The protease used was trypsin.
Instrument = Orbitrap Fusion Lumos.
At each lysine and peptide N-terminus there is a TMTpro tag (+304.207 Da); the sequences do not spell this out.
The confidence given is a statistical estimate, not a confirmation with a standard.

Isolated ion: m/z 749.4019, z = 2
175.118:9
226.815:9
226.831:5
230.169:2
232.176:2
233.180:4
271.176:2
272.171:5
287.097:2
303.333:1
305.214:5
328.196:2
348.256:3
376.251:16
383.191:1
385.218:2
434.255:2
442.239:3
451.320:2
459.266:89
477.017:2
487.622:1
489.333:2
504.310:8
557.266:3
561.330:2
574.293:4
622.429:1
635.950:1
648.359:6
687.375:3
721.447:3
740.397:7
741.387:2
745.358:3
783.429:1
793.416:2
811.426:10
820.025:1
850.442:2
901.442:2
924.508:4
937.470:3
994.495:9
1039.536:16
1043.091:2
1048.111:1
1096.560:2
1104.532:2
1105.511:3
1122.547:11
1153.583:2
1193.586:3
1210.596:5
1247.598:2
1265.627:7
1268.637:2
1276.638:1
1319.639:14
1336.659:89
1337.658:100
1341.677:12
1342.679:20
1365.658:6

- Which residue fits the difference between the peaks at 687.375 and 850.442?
  The observed gap, 163.067, agrees with the residue mass of tyrosine (Y), 163.063.

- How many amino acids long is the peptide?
  The peptide has 12 residues.

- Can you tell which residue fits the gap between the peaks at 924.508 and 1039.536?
  It works out to 115.028, which fits asparagine (N) with deamidation (residue mass 115.027).

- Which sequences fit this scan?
  AQGSYLN[Deamidated]GGGLR
Probability: 99%

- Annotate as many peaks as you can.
  * 175.118 = y1
* 271.176 = y2-NH3
* 287.097 = internal N[Deamidated]GGG
* 305.214 = cleaved tag
* 328.196 = y3-NH3
* 348.256 = a1
* 376.251 = b1
* 385.218 = y4-NH3
* 442.239 = y5-NH3
* 459.266 = y5
* 504.310 = b2
* 557.266 = y6-NH3
* 561.330 = b3
* 574.293 = y6
* 648.359 = b4
* 687.375 = y7
* 740.397 = precursor-H2O^2
* 783.429 = a5
* 793.416 = b5-H2O
* 811.426 = b5
* 850.442 = y8
* 924.508 = b6
* 937.470 = y9
* 994.495 = y10
* 1039.536 = b7
* 1096.560 = b8
* 1104.532 = y11-H2O
* 1122.547 = y11
* 1153.583 = b9
* 1193.586 = b10-NH3
* 1210.596 = b10

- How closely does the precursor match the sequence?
  Calculated m/z 749.4027 implies an error of -1.0 ppm.